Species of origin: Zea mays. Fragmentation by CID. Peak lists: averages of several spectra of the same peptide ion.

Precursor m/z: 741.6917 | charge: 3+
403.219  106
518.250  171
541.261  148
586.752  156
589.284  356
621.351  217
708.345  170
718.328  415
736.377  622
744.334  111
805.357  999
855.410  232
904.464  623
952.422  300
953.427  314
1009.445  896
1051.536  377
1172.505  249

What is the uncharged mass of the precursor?
2222.053 Da. Working: subtract the proton mass 1.00728 from the m/z, then multiply by 3.

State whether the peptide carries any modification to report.
None to report.

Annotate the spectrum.
- y4, 518.250
- y10++, 586.752
- y5, 589.284
- b6, 621.351
- y6, 718.328
- b7, 736.377
- y13++, 744.334
- y7, 805.357
- b9, 904.464
- y8, 952.422
- y8 M+1, 953.427
- y9, 1009.445
- b10, 1051.536
- y10, 1172.505

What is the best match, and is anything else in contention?
PVPDVLDPAFYGFSEADLDR
ID confidence: 99%
Other candidates: -

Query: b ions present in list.
b6, b7, b9 and b10.